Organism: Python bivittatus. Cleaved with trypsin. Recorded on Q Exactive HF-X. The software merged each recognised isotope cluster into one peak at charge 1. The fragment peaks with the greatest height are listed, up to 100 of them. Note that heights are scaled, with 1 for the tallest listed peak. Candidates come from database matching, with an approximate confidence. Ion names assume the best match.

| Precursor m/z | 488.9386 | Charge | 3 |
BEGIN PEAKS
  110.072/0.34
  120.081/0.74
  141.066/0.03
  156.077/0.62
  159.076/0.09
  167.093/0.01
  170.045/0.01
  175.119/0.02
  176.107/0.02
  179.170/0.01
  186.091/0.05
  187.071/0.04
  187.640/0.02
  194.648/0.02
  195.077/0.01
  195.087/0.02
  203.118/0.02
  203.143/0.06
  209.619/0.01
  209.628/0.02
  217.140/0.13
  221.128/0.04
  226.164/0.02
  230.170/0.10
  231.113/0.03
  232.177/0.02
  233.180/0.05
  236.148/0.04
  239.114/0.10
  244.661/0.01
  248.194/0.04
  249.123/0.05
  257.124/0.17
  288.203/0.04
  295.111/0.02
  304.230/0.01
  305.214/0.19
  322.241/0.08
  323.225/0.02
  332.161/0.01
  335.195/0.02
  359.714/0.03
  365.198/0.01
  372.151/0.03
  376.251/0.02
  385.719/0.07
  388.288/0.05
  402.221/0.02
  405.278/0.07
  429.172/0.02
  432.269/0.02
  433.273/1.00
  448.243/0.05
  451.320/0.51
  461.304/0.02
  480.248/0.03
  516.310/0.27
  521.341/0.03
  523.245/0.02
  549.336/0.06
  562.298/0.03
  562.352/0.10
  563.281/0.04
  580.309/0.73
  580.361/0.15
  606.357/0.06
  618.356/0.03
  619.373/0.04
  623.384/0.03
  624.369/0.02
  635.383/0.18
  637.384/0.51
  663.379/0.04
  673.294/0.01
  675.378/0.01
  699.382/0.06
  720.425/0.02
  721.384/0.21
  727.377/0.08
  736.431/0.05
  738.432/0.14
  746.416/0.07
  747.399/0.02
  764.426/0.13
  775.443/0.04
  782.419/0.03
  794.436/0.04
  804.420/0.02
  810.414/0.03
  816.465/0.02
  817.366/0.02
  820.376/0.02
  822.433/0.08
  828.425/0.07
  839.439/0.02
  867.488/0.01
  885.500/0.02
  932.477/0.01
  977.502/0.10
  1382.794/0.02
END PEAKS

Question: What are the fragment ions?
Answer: immonium F at 120.08, int. TG-H2O at 141.07, int. TG at 159.08, int. GE at 187.07, int. FT-CO at 221.13, y1++ at 226.16, int. FT-H2O at 231.11, int. FT at 249.12, int. M(+15.99)F at 295.11, whole tag at 305.21, a1 at 405.28, b1 at 433.27, y1 at 451.32, b2-CH4SO at 516.31, b2-H2O at 562.30, y2-H2O at 562.35, b2-NH3 at 563.28, b2 at 580.31, y2 at 580.36, y3-H2O at 619.37, y3 at 637.38, b3-CH4SO at 663.38, a3 at 699.38, y4-H2O at 720.43, b3 at 727.38, y4 at 738.43, b4-CH4SO at 764.43, b4-H2O at 810.41, b4 at 828.43, y5-H2O at 867.49, y5 at 885.50

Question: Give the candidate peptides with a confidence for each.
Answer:
#1 (+304.21)-QM(+15.99)FTGEK(+304.21) | high